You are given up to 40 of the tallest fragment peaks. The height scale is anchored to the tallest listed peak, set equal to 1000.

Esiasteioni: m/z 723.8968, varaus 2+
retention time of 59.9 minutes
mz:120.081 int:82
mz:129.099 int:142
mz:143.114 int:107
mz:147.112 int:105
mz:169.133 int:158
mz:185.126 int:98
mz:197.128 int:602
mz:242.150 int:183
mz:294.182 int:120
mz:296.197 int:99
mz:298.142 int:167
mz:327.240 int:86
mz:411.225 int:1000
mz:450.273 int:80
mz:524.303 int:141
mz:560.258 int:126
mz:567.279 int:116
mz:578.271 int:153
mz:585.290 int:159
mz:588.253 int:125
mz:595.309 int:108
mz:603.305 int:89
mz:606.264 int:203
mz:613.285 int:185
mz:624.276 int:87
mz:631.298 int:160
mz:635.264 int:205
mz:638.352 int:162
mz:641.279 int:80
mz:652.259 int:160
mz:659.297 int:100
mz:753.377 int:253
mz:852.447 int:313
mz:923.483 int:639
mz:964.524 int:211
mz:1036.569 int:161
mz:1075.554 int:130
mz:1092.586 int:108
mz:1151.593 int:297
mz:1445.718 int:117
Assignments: y1 = 147.112; y2 = 294.182; y4 = 450.273; y6 = 638.352; y7 = 753.377; y8 = 852.447; y9 = 923.483; y10 = 1036.569; y11 = 1151.593; b2 = 197.128; b3 = 296.197; b4 = 411.225; b5 = 524.303; a2 = 169.133; int. IA = 185.126; F immonium = 120.081
Putative IDs:
1. [Delta:H(2)C(2)]-LGVDIAVDSTGVFK: very likely
Modifications: an acetaldehyde adduct on the N-terminus
Calculated monoisotopic mass: 1445.7766 Da
Error: +1.7 ppm
Share of listed intensity explained: 57%
Cleavages seen: 10 of 13
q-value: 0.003
Neutral mass: 1445.779 Da

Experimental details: The enzyme used for digestion was trypsin.